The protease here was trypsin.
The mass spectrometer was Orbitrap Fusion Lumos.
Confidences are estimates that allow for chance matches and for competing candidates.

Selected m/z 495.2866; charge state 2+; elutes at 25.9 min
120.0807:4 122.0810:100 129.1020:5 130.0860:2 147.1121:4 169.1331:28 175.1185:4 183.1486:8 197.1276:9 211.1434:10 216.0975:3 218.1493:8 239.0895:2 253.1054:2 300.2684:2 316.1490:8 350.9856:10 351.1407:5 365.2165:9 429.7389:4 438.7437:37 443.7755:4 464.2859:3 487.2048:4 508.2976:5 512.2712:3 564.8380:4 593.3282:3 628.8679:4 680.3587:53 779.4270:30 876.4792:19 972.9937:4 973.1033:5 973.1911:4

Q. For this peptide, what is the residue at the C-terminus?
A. Lysine (K).

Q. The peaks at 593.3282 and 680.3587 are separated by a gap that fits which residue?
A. Subtraction gives 87.0305, which matches the residue mass of serine (S) (87.0320).

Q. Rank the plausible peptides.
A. LPVSEVFAK
Confidence in the match: high

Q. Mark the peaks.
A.
120.0807	Imm-F
129.1020	y1-H2O
130.0860	y1-NH3
147.1121	y1
169.1331	internal PV-CO
183.1486	a2
197.1276	internal PV
211.1434	b2
218.1493	y2
316.1490	internal VSE
365.2165	y3
429.7389	y8-H2O 2+
438.7437	y8 2+
464.2859	y4
512.2712	internal PVSEV
593.3282	y5
680.3587	y6
779.4270	y7
876.4792	y8

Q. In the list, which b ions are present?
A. b2.

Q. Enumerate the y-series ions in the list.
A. y1, y2, y3, y4, y5, y6, y7 and y8.

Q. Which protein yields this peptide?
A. Outer-arm dynein gamma (SS50377_25678, A0A9P8RWI0), residues 162 to 170 (other genes whose proteins hold it: 1).